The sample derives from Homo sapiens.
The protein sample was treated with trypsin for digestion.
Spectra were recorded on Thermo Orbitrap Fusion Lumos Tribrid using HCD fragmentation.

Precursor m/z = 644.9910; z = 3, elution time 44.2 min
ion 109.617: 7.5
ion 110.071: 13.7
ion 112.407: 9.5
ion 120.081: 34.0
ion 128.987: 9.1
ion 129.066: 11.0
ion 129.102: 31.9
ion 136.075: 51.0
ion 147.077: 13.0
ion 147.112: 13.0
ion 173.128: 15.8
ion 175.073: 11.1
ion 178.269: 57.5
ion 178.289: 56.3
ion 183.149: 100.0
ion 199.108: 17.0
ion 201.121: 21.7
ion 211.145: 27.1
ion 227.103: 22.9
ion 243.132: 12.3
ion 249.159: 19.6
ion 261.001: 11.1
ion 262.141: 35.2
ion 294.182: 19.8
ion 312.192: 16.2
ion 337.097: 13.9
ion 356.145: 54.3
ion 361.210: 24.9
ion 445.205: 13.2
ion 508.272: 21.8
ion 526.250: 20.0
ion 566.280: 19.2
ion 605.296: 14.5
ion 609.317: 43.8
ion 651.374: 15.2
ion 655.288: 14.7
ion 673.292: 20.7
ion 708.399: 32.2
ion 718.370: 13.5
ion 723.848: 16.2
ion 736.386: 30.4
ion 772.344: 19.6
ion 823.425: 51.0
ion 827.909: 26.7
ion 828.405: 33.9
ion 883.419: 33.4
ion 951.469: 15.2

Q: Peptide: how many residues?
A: Number of residues: 17.

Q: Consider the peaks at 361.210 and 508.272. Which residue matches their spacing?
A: They sit 147.062 apart, and that matches phenylalanine (F) (residue mass 147.068).

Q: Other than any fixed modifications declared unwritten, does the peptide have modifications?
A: Yes, modified as follows: oxidation on M8.

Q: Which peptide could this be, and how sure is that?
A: PIPEELGM(+15.99)VQDVTFVDK (very high, 99%)

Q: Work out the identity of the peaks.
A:
a2 183.149
int. PEE 356.145
y7 823.425
y5 609.317
y2 262.141
F immonium 120.081
b8 883.419
y6 708.399
y1-H2O 129.102
b7 736.386
b2 211.145
y3 361.210
int. PE 227.103
y4 508.272
int. VT 201.121
int. PEELG 526.250
b5 566.280
int. PE-CO 199.108
int. VT-CO 173.128
y8 951.469
b7-H2O 718.370
y1 147.112
int. EL 243.132

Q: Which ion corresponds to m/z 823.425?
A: The signal at m/z 823.425 is annotated y7: the last 7 residues (DVTFVDK), charge 1+.